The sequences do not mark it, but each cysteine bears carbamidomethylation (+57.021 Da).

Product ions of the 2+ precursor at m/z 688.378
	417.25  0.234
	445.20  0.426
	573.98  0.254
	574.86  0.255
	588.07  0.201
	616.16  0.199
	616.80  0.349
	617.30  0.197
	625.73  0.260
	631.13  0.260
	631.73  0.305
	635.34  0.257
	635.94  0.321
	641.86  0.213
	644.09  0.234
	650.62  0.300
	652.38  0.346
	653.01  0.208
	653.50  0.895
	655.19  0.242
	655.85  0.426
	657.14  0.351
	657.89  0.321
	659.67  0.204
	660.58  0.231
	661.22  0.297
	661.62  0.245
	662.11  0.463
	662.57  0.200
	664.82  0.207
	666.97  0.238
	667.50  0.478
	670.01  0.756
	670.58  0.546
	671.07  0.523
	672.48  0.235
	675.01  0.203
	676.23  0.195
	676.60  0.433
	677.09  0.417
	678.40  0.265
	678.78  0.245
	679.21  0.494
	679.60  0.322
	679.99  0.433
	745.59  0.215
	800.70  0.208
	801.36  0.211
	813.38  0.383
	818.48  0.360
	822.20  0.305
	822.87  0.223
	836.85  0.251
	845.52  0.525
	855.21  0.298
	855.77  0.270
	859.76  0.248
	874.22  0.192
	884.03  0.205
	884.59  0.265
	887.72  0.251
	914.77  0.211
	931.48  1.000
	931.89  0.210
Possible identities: {"[-17.0265]-QYAVLDEKVLSK": "90%"}
Calculated monoisotopic mass: 1374.7395 Da; Share of listed intensity explained: 12%
Matched peaks:
- 931.48: y8
- 679.21: precursor-H2O++
- 445.20: b4
- 818.48: y7
- 417.25: a4

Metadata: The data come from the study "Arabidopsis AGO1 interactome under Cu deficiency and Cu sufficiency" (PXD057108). Sample origin: Arabidopsis thaliana. The sample: strain: Col-0; material: seedlings; time: 12 days growth; extract: Strep-Tactin affinity purification of TST-AGO1 complexes. Peptides were produced with trypsin as the protease. Note that the data were acquired on Orbitrap Fusion with CID fragmentation. The fragment scans are low resolution (about ±0.5 m/z).